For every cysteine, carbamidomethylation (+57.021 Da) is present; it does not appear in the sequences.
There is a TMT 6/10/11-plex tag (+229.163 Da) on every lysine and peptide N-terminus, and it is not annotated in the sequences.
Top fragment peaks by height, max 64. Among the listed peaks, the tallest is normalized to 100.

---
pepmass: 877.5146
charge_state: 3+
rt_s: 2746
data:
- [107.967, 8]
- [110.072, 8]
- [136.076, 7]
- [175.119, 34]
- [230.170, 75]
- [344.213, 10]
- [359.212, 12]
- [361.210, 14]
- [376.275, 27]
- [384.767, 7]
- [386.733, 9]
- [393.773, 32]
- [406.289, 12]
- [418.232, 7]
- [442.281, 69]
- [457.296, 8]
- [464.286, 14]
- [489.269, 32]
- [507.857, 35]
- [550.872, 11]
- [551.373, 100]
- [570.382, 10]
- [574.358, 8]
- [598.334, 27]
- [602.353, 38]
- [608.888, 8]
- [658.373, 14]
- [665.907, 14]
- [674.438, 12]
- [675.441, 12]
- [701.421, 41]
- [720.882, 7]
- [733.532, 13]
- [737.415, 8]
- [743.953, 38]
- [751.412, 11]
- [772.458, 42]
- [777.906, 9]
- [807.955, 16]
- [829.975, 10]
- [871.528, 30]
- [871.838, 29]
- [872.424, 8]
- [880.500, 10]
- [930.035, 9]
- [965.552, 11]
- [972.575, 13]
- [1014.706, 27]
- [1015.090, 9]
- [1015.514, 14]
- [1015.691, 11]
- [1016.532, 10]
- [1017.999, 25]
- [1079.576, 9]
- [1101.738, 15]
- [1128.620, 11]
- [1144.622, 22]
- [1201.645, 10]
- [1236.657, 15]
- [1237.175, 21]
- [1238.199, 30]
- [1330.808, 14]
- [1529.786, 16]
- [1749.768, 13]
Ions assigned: 376.275: y1 +K | 733.532: y2 +K | 1014.706: y5 +PAL | 507.857: y5(2+) | 1101.738: y6 +S | 551.373: y6(2+) | 608.888: y7(2+) +D | 1330.808: y8 +N | 665.907: y8(2+) | 743.953: y10(2+) +GV | 829.975: y12(2+) +GD | 880.500: y13(2+) +T | 930.035: y14(2+) +V | 965.552: y15(2+) +A | 1015.090: y16(2+) +V | 361.210: b1 +M | 418.232: b2 +G | 489.269: b3 +A | 602.353: b4 +I | 701.421: b5 +V | 772.458: b6 +A | 871.528: b7 +V | 972.575: b8 +T | 1144.622: b10 +GD | 1201.645: b11 +G | 1529.786: b14 +VND | 574.358: a4 | 871.838: prec-17(3+) | 230.170: intact tag
Top candidate: MGAIVAVTGDGVNDSPALKK
Posterior probability: 0.90
PTMs: only the fixed ones; Molecular formula: C107[13C]12H203N26[15N]3O34S; Calculated monoisotopic mass: 2629.5082 Da; Precursor mass error: +5.2 ppm; Matched intensity: 57%; Cleavages seen: 16 of 19; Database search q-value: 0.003; Protein: Sodium/potassium-transporting ATPase subunit alpha (R4VGQ9); Order not shown by the fragments: G9-D10, P16-L18

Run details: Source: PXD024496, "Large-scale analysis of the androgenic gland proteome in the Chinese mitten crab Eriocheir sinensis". This sample is of Eriocheir sinensis origin. Conditions of this sample: material: androgenic gland. The peptides result from digestion with trypsin. Note that the data were acquired on Q Exactive HF with HCD fragmentation.